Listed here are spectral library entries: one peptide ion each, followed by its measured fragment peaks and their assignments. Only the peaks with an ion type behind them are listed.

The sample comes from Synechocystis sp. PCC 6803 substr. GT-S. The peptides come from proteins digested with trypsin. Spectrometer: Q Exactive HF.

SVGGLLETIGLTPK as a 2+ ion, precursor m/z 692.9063
{159.113, 100%} (a2+)
{1198.705, 55%} (y12+)
{971.579, 54%} (y9+)
{858.495, 46%} (y8+)
{187.108, 44%} (b2+)
{729.446, 32%} (y7+)
{244.165, 30%} (y2+)
{345.213, 25%} (y3+)
{515.318, 19%} (y5+)
{386.238, 17%} (a5+)
{301.150, 15%} (b4+)
{396.222, 15%} (b5-H2O+)
{147.113, 8%} (y1+)
{414.233, 8%} (b5+)
{283.140, 7%} (b4-H2O+)
{228.135, 7%} (int GGL)
{129.102, 6%} (y1-H2O+)
{341.219, 5%} (int GGLL)
{130.085, 5%} (y1-NH3+)
{684.397, 5%} (precursor-NH3++)
{628.404, 5%} (y6+)
{199.180, 5%} (int LL-CO)
{244.127, 5%} (b3+)
{227.175, 4%} (int LL)
Reliability: 0.99

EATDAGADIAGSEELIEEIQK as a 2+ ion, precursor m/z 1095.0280
{1345.685, 100%} (y12+)
{1274.648, 92%} (y11+)
{1701.855, 43%} (y16+)
{1573.797, 39%} (y14+)
{646.340, 38%} (y5+)
{470.189, 31%} (b5-H2O+)
{731.287, 31%} (b8+)
{527.208, 23%} (b6-H2O+)
{1458.776, 23%} (y13+)
{399.152, 22%} (b4-H2O+)
{598.246, 21%} (b7-H2O+)
{844.370, 21%} (b9+)
{1217.628, 20%} (y10+)
{826.359, 19%} (b9-H2O+)
{517.296, 19%} (y4+)
{915.401, 18%} (b10+)
{759.429, 18%} (y6+)
{616.256, 18%} (b7+)
{488.197, 17%} (b5+)
{1644.823, 14%} (y15+)
{713.276, 14%} (b8-H2O+)
{872.506, 14%} (y7+)
{275.171, 13%} (y2+)
{417.161, 11%} (b4+)
{1130.593, 11%} (y9+)
{897.396, 11%} (b10-H2O+)
{1001.548, 11%} (y8+)
{315.130, 10%} (int DAGA)
{388.255, 10%} (y3+)
{1773.886, 9%} (y17+ iso1)
{284.124, 5%} (b3-H2O+)
{1772.875, 5%} (y17+)
{258.145, 5%} (y2-NH3+)
{201.087, 5%} (b2+)
{935.451, 5%} (y18-H2O++)
{545.216, 4%} (b6+)
Reliability: 0.99